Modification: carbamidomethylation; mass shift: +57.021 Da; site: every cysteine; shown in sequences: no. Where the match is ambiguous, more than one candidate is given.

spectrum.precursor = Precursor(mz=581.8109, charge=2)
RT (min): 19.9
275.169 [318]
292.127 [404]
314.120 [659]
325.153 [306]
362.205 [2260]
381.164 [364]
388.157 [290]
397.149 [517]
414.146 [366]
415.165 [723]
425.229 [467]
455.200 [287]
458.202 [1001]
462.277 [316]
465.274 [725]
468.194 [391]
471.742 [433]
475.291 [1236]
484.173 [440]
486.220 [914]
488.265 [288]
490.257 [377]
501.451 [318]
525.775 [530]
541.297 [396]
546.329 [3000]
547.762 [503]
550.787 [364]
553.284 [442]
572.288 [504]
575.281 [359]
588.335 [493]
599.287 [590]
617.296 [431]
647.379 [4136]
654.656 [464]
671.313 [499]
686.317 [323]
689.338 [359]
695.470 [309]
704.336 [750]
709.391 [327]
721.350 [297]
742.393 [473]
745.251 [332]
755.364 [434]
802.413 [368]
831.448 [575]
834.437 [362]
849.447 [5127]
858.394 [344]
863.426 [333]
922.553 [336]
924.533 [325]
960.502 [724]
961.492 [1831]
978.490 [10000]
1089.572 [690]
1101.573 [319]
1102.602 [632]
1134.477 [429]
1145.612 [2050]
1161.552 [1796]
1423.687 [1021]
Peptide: AIEW[Oxidation]TAISQK (prob. 90%)
Mods: oxidation on W4
Monoisotopic mass: 1161.6030 Da
Precursor error: +3.7 ppm
From protein: ATP synthase subunit d (AM587_10013857, A0A0W8C9J6)
Protein positions: 17-26
Species: Phytophthora nicotianae
Neutral mass: 1161.607 Da
Residues the ladder does not order: A1-I2, Q9-K10
Fragment annotation:
275.169 [318] y2
292.127 [404] ?
314.120 [659] ?
325.153 [306] ?
362.205 [2260] y3
381.164 [364] ?
388.157 [290] ?
397.149 [517] ?
414.146 [366] ?
415.165 [723] ?
425.229 [467] y7++
455.200 [287] ?
458.202 [1001] ?
462.277 [316] ?
465.274 [725] ?
468.194 [391] ?
471.742 [433] ?
475.291 [1236] y4
484.173 [440] ?
486.220 [914] ?
488.265 [288] ?
490.257 [377] ?
501.451 [318] ?
525.775 [530] ?
541.297 [396] ?
546.329 [3000] y5
547.762 [503] ?
550.787 [364] ?
553.284 [442] ?
572.288 [504] ?
575.281 [359] ?
588.335 [493] ?
599.287 [590] b5-H2O
617.296 [431] b5
647.379 [4136] y6
654.656 [464] ?
671.313 [499] ?
686.317 [323] ?
689.338 [359] ?
695.470 [309] ?
704.336 [750] ?
709.391 [327] ?
721.350 [297] ?
742.393 [473] ?
745.251 [332] ?
755.364 [434] ?
802.413 [368] ?
831.448 [575] y7-H2O
834.437 [362] ?
849.447 [5127] y7
858.394 [344] ?
863.426 [333] ?
922.553 [336] ?
924.533 [325] ?
960.502 [724] ?
961.492 [1831] ?
978.490 [10000] y8
1089.572 [690] ?
1101.573 [319] ?
1102.602 [632] ?
1134.477 [429] ?
1145.612 [2050] ?
1161.552 [1796] ?
1423.687 [1021] ?

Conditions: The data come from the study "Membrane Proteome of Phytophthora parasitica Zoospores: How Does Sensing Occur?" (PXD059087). Sample from Phytophthora nicotianae. Experimental condition: material: zoospore flagella membrane fraction; time: zoospore stage; medium: V8 liquid medium, then 2% water agar for 7 days, zoospores released in water; extract: membrane-enriched (Mem-PER), SDS-PAGE gel band in-gel tryptic digest. Digestion was done with trypsin. Instrument for these spectra: timsTOF Pro.